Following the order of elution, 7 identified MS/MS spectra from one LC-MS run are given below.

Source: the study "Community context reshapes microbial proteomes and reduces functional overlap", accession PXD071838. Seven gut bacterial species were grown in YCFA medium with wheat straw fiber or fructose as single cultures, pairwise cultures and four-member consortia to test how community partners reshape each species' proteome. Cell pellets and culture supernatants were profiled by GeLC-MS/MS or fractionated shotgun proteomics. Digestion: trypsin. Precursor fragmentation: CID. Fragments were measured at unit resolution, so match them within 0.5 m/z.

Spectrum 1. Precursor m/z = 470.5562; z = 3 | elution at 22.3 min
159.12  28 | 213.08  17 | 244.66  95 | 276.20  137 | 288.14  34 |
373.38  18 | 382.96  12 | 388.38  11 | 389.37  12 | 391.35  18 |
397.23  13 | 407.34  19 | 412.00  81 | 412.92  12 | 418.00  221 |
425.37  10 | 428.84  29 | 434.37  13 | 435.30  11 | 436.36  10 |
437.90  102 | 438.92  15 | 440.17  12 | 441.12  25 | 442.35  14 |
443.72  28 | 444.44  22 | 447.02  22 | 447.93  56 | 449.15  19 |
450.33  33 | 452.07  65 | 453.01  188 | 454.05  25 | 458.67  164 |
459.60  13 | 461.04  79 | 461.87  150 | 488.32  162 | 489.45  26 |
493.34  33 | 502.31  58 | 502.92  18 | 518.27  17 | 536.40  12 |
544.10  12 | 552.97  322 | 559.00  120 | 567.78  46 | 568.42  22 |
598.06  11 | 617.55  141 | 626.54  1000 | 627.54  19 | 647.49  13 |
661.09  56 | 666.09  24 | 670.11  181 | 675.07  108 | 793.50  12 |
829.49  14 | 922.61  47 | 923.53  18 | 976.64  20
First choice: ASFTEEKEPDTR
Assignment confidence: 99%
Chemical formula: C59H92N16O24; Monoisotopic mass: 1408.6470 Da; Share of listed intensity explained: 74%
Annotated peaks:
159.12  28 b2 | 213.08  17 ? | 244.66  95 y4++ | 276.20  137 y2 | 288.14  34 b3-H2O |
373.38  18 ? | 382.96  12 ? | 388.38  11 ? | 389.37  12 ? | 391.35  18 ? |
397.23  13 ? | 407.34  19 ? | 412.00  81 ? | 412.92  12 ? | 418.00  221 y10+++ |
425.37  10 ? | 428.84  29 y7-H2O++ | 434.37  13 ? | 435.30  11 ? | 436.36  10 ? |
437.90  102 y7++ | 438.92  15 ? | 440.17  12 ? | 441.12  25 ? | 442.35  14 ? |
443.72  28 ? | 444.44  22 ? | 447.02  22 ? | 447.93  56 ? | 449.15  19 ? |
450.33  33 ? | 452.07  65 ? | 453.01  188 b8-H2O++ | 454.05  25 ? | 458.67  164 ? |
459.60  13 ? | 461.04  79 ? | 461.87  150 b8++ | 488.32  162 y4 | 489.45  26 y4 isotope |
493.34  33 y8-H2O++ | 502.31  58 y8++ | 502.92  18 ? | 518.27  17 ? | 536.40  12 ? |
544.10  12 ? | 552.97  322 y9++ | 559.00  120 b10-H2O++ | 567.78  46 b10++ | 568.42  22 ? |
598.06  11 ? | 617.55  141 y5 or y10-H2O++ | 626.54  1000 y10++ | 627.54  19 ? | 647.49  13 ? |
661.09  56 y11-H2O++ | 666.09  24 ? | 670.11  181 y11++ | 675.07  108 ? | 793.50  12 ? |
829.49  14 ? | 922.61  47 b8 | 923.53  18 b8 isotope | 976.64  20 ?

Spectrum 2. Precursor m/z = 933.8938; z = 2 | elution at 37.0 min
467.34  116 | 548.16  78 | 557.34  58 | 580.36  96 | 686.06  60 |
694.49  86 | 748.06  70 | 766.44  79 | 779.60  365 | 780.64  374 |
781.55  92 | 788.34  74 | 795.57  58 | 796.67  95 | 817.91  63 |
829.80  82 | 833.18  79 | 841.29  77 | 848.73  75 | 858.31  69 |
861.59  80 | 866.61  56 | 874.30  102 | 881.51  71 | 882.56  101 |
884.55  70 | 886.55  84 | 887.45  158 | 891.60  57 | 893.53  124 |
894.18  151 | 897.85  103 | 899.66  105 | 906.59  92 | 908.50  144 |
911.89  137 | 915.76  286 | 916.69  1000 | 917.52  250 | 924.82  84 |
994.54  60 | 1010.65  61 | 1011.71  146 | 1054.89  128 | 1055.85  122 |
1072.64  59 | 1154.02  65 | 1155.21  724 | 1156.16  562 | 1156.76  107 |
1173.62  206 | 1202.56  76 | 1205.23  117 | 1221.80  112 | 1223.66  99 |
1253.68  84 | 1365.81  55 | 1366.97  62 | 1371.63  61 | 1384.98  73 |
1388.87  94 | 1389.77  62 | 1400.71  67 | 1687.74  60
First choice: M[+15.9949]SEDGGTYNTTNIYER
Assignment confidence: 90%
Chemical formula: C76H115N21O32S; Monoisotopic mass: 1865.7738 Da; Share of listed intensity explained: 13%
Annotated peaks:
467.34  116 y3 | 548.16  78 ? | 557.34  58 ? | 580.36  96 y4 | 686.06  60 y12-H2O++ |
694.49  86 y5 | 748.06  70 ? | 766.44  79 ? | 779.60  365 ? | 780.64  374 ? |
781.55  92 ? | 788.34  74 ? | 795.57  58 y6 | 796.67  95 ? | 817.91  63 ? |
829.80  82 ? | 833.18  79 ? | 841.29  77 ? | 848.73  75 ? | 858.31  69 ? |
861.59  80 ? | 866.61  56 ? | 874.30  102 ? | 881.51  71 ? | 882.56  101 ? |
884.55  70 ? | 886.55  84 ? | 887.45  158 ? | 891.60  57 ? | 893.53  124 ? |
894.18  151 ? | 897.85  103 ? | 899.66  105 ? | 906.59  92 ? | 908.50  144 ? |
911.89  137 ? | 915.76  286 ? | 916.69  1000 ? | 917.52  250 ? | 924.82  84 prec-H2O++ |
994.54  60 ? | 1010.65  61 y8 | 1011.71  146 ? | 1054.89  128 ? | 1055.85  122 ? |
1072.64  59 b10 | 1154.02  65 ? | 1155.21  724 ? | 1156.16  562 ? | 1156.76  107 ? |
1173.62  206 y9 or b11 | 1202.56  76 ? | 1205.23  117 ? | 1221.80  112 ? | 1223.66  99 ? |
1253.68  84 ? | 1365.81  55 ? | 1366.97  62 ? | 1371.63  61 y12-NH3 | 1384.98  73 ? |
1388.87  94 y12 | 1389.77  62 y12 isotope | 1400.71  67 b13 | 1687.74  60 ?

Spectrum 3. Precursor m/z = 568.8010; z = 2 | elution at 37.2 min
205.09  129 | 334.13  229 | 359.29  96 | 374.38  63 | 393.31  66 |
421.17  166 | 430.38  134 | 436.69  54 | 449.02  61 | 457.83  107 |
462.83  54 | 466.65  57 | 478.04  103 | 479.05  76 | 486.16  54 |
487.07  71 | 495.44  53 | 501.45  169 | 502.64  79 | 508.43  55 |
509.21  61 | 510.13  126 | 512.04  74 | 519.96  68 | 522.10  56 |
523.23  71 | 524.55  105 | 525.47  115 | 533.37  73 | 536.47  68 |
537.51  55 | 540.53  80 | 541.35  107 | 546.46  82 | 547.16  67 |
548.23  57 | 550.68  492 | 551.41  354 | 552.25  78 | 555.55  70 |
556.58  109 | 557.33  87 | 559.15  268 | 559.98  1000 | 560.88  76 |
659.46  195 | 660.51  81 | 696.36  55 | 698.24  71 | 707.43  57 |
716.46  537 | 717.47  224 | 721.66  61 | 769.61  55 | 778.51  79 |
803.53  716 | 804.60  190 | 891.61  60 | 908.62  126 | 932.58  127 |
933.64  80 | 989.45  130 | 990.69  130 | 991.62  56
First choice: FGESGSAAALVK
Assignment confidence: 99%
Chemical formula: C50H81N13O17; Monoisotopic mass: 1135.5873 Da; Share of listed intensity explained: 52%
Annotated peaks:
205.09  129 b2 | 334.13  229 b3 | 359.29  96 y3 | 374.38  63 ? | 393.31  66 ? |
421.17  166 b4 | 430.38  134 y4 | 436.69  54 ? | 449.02  61 ? | 457.83  107 y10-H2O++ |
462.83  54 ? | 466.65  57 ? | 478.04  103 ? | 479.05  76 ? | 486.16  54 ? |
487.07  71 ? | 495.44  53 y11++ | 501.45  169 y5 | 502.64  79 ? | 508.43  55 ? |
509.21  61 ? | 510.13  126 ? | 512.04  74 ? | 519.96  68 ? | 522.10  56 ? |
523.23  71 ? | 524.55  105 ? | 525.47  115 ? | 533.37  73 ? | 536.47  68 ? |
537.51  55 ? | 540.53  80 ? | 541.35  107 ? | 546.46  82 ? | 547.16  67 b6-H2O |
548.23  57 ? | 550.68  492 ? | 551.41  354 ? | 552.25  78 ? | 555.55  70 ? |
556.58  109 ? | 557.33  87 ? | 559.15  268 ? | 559.98  1000 prec-H2O++ | 560.88  76 ? |
659.46  195 y7 | 660.51  81 y7 isotope | 696.36  55 ? | 698.24  71 ? | 707.43  57 b8 |
716.46  537 y8 | 717.47  224 y8 isotope | 721.66  61 ? | 769.61  55 ? | 778.51  79 b9 |
803.53  716 y9 | 804.60  190 y9 isotope | 891.61  60 ? | 908.62  126 ? | 932.58  127 y10 |
933.64  80 y10 isotope | 989.45  130 y11 | 990.69  130 ? | 991.62  56 ?

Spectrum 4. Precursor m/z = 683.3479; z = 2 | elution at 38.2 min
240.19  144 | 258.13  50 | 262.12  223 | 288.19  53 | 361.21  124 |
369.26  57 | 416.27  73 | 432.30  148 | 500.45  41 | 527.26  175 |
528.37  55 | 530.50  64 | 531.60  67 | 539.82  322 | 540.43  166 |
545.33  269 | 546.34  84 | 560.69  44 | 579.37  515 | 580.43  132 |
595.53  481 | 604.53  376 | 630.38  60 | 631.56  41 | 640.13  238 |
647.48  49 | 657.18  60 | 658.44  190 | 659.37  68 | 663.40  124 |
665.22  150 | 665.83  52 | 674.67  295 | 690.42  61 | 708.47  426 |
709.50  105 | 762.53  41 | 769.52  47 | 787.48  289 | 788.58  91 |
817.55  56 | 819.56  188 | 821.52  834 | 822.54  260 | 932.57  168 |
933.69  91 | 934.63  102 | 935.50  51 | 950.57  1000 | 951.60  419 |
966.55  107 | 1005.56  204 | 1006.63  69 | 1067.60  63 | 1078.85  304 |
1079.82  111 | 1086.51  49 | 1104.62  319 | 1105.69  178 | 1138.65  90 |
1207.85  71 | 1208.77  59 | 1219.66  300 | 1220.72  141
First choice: SAEKEIEFAVDK
Assignment confidence: 99%
Chemical formula: C60H96N14O22; Monoisotopic mass: 1364.6824 Da; Share of listed intensity explained: 84%
Annotated peaks:
240.19  144 ? | 258.13  50 ? | 262.12  223 y2 | 288.19  53 b3 | 361.21  124 y3 |
369.26  57 ? | 416.27  73 b4 | 432.30  148 y4 | 500.45  41 ? | 527.26  175 b5-H2O |
528.37  55 ? | 530.50  64 ? | 531.60  67 ? | 539.82  322 y9++ | 540.43  166 ? |
545.33  269 b5 | 546.34  84 b5 isotope | 560.69  44 ? | 579.37  515 y5 | 580.43  132 y5 isotope |
595.53  481 y10-H2O++ | 604.53  376 y10++ | 630.38  60 a6 | 631.56  41 ? | 640.13  238 y11++ |
647.48  49 ? | 657.18  60 ? | 658.44  190 b6 | 659.37  68 b6 isotope | 663.40  124 ? |
665.22  150 ? | 665.83  52 ? | 674.67  295 prec-H2O++ | 690.42  61 y6-H2O | 708.47  426 y6 |
709.50  105 y6 isotope | 762.53  41 ? | 769.52  47 b7-H2O | 787.48  289 b7 | 788.58  91 b7 isotope |
817.55  56 ? | 819.56  188 ? | 821.52  834 y7 | 822.54  260 y7 isotope | 932.57  168 y8-H2O |
933.69  91 y8-H2O isotope | 934.63  102 b8 | 935.50  51 b8 isotope | 950.57  1000 y8 | 951.60  419 y8 isotope |
966.55  107 ? | 1005.56  204 b9 | 1006.63  69 b9 isotope | 1067.60  63 ? | 1078.85  304 y9 |
1079.82  111 y9 isotope | 1086.51  49 b10-H2O | 1104.62  319 b10 | 1105.69  178 b10 isotope | 1138.65  90 ? |
1207.85  71 ? | 1208.77  59 ? | 1219.66  300 b11 | 1220.72  141 b11 isotope

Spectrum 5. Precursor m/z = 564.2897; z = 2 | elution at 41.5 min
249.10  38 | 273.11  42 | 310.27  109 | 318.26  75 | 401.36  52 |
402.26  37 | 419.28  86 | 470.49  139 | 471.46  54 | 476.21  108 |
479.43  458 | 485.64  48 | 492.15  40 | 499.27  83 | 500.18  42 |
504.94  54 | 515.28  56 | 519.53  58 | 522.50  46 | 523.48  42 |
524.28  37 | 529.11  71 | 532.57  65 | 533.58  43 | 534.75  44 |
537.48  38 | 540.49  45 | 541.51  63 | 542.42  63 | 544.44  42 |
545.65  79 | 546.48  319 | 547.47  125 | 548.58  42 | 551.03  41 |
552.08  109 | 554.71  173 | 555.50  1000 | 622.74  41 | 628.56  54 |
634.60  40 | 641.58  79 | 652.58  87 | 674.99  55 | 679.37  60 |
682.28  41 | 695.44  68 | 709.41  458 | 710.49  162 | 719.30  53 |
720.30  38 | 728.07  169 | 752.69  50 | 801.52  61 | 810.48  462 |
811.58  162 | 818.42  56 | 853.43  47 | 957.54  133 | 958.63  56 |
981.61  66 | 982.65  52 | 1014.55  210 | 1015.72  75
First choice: LGFTGENVYK
Assignment confidence: 99%
Chemical formula: C52H78N12O16; Monoisotopic mass: 1126.5659 Da; Share of listed intensity explained: 59%
Annotated peaks:
249.10  38 ? | 273.11  42 ? | 310.27  109 y2 | 318.26  75 b3 | 401.36  52 b4-H2O |
402.26  37 ? | 419.28  86 b4 | 470.49  139 y8-H2O++ | 471.46  54 ? | 476.21  108 b5 |
479.43  458 y8++ | 485.64  48 ? | 492.15  40 ? | 499.27  83 ? | 500.18  42 ? |
504.94  54 ? | 515.28  56 ? | 519.53  58 ? | 522.50  46 ? | 523.48  42 ? |
524.28  37 ? | 529.11  71 ? | 532.57  65 ? | 533.58  43 ? | 534.75  44 ? |
537.48  38 ? | 540.49  45 ? | 541.51  63 ? | 542.42  63 ? | 544.44  42 ? |
545.65  79 ? | 546.48  319 ? | 547.47  125 ? | 548.58  42 ? | 551.03  41 ? |
552.08  109 ? | 554.71  173 ? | 555.50  1000 prec-H2O++ | 622.74  41 ? | 628.56  54 ? |
634.60  40 ? | 641.58  79 ? | 652.58  87 y5 | 674.99  55 ? | 679.37  60 ? |
682.28  41 ? | 695.44  68 ? | 709.41  458 y6 | 710.49  162 y6 isotope | 719.30  53 ? |
720.30  38 ? | 728.07  169 ? | 752.69  50 ? | 801.52  61 b8-NH3 | 810.48  462 y7 |
811.58  162 y7 isotope | 818.42  56 b8 | 853.43  47 ? | 957.54  133 y8 | 958.63  56 y8 isotope |
981.61  66 b9 | 982.65  52 b9 isotope | 1014.55  210 y9 | 1015.72  75 y9 isotope

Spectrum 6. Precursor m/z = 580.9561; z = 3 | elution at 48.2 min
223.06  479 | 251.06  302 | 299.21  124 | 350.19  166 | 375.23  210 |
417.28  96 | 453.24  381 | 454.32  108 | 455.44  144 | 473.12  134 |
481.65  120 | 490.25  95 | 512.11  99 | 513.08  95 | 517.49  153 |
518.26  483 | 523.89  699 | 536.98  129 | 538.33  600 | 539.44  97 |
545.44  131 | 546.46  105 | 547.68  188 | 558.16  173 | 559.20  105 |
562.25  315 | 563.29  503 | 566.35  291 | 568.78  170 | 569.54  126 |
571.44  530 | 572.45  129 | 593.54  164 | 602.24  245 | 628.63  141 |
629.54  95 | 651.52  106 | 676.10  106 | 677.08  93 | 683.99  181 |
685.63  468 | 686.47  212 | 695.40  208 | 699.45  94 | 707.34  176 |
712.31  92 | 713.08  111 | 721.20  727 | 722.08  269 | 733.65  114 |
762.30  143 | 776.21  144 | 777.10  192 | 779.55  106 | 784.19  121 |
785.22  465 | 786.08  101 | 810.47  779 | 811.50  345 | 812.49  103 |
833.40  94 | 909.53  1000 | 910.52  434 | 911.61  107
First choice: GM[+15.9949]TQQSLAEQLYVTR
Assignment confidence: 90%
Chemical formula: C73H121N21O26S; Monoisotopic mass: 1739.8512 Da; Share of listed intensity explained: 17%
Annotated peaks:
223.06  479 ? | 251.06  302 ? | 299.21  124 ? | 350.19  166 ? | 375.23  210 y3 |
417.28  96 b8++ or b4-NH3 | 453.24  381 ? | 454.32  108 ? | 455.44  144 ? | 473.12  134 ? |
481.65  120 ? | 490.25  95 y8++ | 512.11  99 ? | 513.08  95 ? | 517.49  153 ? |
518.26  483 ? | 523.89  699 ? | 536.98  129 ? | 538.33  600 y4 | 539.44  97 y4 isotope |
545.44  131 ? | 546.46  105 ? | 547.68  188 ? | 558.16  173 ? | 559.20  105 ? |
562.25  315 b5 | 563.29  503 ? | 566.35  291 ? | 568.78  170 ? | 569.54  126 ? |
571.44  530 ? | 572.45  129 ? | 593.54  164 ? | 602.24  245 b11++ | 628.63  141 ? |
629.54  95 ? | 651.52  106 y5 | 676.10  106 ? | 677.08  93 ? | 683.99  181 b12++ |
685.63  468 ? | 686.47  212 ? | 695.40  208 ? | 699.45  94 ? | 707.34  176 ? |
712.31  92 ? | 713.08  111 ? | 721.20  727 ? | 722.08  269 ? | 733.65  114 b13++ |
762.30  143 b7 | 776.21  144 ? | 777.10  192 ? | 779.55  106 y6 | 784.19  121 b14++ |
785.22  465 ? | 786.08  101 ? | 810.47  779 ? | 811.50  345 ? | 812.49  103 ? |
833.40  94 b8 | 909.53  1000 ? | 910.52  434 ? | 911.61  107 ?

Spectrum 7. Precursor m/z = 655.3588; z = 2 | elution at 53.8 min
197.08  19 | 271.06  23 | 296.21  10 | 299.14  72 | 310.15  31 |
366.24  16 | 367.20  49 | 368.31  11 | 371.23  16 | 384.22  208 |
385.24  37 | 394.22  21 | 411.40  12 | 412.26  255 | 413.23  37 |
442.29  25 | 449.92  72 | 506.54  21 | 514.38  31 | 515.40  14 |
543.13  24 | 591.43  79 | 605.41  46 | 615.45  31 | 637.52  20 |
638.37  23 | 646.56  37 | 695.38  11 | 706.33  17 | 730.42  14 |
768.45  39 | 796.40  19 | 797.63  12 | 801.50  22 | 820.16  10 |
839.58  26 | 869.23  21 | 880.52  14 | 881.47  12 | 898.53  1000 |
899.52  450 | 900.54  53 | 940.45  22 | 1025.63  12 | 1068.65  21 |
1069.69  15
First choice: GALGLPADTPLER
Assignment confidence: 99%
Chemical formula: C57H96N16O19; Monoisotopic mass: 1308.7038 Da; Share of listed intensity explained: 80%
Annotated peaks:
197.08  19 ? | 271.06  23 ? | 296.21  10 ? | 299.14  72 b4 | 310.15  31 ? |
366.24  16 ? | 367.20  49 ? | 368.31  11 ? | 371.23  16 ? | 384.22  208 a5 |
385.24  37 ? | 394.22  21 b5-H2O | 411.40  12 ? | 412.26  255 b5 | 413.23  37 b5 isotope |
442.29  25 ? | 449.92  72 y8++ | 506.54  21 y9++ | 514.38  31 y4 | 515.40  14 y4 isotope |
543.13  24 ? | 591.43  79 y11++ | 605.41  46 ? | 615.45  31 y5 | 637.52  20 ? |
638.37  23 ? | 646.56  37 prec-H2O++ | 695.38  11 ? | 706.33  17 ? | 730.42  14 ? |
768.45  39 a9 | 796.40  19 ? | 797.63  12 ? | 801.50  22 y7 | 820.16  10 ? |
839.58  26 ? | 869.23  21 ? | 880.52  14 y8-H2O | 881.47  12 ? | 898.53  1000 y8 |
899.52  450 y8 isotope | 900.54  53 ? | 940.45  22 ? | 1025.63  12 ? | 1068.65  21 y10 |
1069.69  15 y10 isotope